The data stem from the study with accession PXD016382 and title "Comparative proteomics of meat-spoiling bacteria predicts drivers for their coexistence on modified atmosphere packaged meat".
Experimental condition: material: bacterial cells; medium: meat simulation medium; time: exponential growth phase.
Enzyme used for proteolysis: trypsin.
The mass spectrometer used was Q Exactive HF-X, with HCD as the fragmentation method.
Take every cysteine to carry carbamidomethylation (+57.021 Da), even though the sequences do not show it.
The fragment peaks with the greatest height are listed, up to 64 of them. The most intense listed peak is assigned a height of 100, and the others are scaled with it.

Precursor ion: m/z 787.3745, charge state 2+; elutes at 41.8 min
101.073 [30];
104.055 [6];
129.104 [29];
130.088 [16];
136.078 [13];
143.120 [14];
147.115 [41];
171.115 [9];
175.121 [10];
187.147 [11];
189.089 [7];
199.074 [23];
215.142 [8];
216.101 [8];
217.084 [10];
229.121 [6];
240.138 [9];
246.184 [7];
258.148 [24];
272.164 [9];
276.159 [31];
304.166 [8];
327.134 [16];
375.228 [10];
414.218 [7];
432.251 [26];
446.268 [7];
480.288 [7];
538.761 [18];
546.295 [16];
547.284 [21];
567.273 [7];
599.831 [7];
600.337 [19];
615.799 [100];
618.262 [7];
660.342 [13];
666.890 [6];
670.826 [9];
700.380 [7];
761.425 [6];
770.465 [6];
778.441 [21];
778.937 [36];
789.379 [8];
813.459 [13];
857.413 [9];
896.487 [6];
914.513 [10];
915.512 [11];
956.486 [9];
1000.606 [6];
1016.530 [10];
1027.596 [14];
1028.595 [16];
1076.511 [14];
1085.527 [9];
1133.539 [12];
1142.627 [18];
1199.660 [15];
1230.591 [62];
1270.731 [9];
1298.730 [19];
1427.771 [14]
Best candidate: MNDKEVFDDYAVK
Confidence: 90%
Formula: C69H104N16O24S
Calculated monoisotopic mass: 1572.7130 Da
Cleavages seen: 6 of 12
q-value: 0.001
From protein: Tyrosine decarboxylase (tdc, A0AAW9K3Z8)
Residues: 591-603
Taxon: Carnobacterium maltaromaticum
Neutral mass: 1572.734 Da
Order not fixed by the main ion series: M1-K4, F7-D9, Y10-A11
Identified fragments: 147.115 -> y1 | 246.184 -> y2 | 480.288 -> y4 | 857.413 -> y7 | 956.486 -> y8 | 1085.527 -> y9 | 618.262 -> b5 | 129.104 -> y1-H2O | 130.088 -> y1-NH3 | 104.055 -> immonium M | 136.078 -> immonium Y